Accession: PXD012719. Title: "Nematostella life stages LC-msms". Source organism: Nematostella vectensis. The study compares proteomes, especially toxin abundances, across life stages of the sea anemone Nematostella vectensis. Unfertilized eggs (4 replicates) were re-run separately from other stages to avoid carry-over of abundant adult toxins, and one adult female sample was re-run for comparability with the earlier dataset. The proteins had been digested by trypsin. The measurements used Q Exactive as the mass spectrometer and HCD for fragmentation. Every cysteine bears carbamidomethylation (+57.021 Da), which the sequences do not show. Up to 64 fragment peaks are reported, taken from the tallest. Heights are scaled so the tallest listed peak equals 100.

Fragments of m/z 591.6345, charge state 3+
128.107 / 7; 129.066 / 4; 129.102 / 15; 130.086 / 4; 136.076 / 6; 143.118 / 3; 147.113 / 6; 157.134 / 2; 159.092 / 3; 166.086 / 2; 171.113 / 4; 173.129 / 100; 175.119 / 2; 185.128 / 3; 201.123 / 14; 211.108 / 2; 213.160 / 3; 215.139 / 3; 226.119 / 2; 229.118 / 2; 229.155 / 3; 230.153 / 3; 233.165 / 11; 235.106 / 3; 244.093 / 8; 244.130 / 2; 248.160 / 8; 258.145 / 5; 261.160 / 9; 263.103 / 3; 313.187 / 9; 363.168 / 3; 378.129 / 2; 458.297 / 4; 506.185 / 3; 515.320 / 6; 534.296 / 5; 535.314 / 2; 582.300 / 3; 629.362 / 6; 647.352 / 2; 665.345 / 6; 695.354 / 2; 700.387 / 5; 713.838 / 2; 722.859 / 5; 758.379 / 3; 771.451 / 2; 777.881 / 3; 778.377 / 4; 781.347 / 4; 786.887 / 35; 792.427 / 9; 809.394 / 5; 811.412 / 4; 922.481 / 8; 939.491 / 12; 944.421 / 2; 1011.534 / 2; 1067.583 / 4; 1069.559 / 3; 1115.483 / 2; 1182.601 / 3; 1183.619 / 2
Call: SIGADFDKFYNGPLTK
Reliability: 0.99
Monoisotopic mass: 1771.8781 Da; Error: +2.0 ppm; Explained intensity: 71%; Bond coverage: 12 of 15; Protein match: Uncharacterized protein (NEMVEDRAFT_v1g243369, A7S7F4); Position in protein: 96-111; Order not shown by the fragments: S1-I2, F6-D7, P13-L14
Fragment ions: a2 (173.129) | y14++ (786.887) | y1-H2O (129.102) | b2 (201.123) | y8 (939.491) | y7 (792.427) | y2 (248.160) | internal-GAD (244.093) | y1 (147.113) | y6 (629.362) | y11++ (665.345) | imm Y (136.076) | y5 (515.320) | y12++ (722.859) | y9++ (534.296) | b3 (258.145) | y1-NH3 (130.086) | internal-IG (171.113) | y14-NH3++ (778.377) | y4 (458.297) | y9 (1067.583) | internal-GA (129.066) | internal-DF-CO (235.106) | internal-DF (263.103) | y13++ (758.379) | y14-H2O++ (777.881) | internal-LT (215.139) | internal-IG-CO (143.118) | internal-DFD (378.129) | internal-DK (244.130)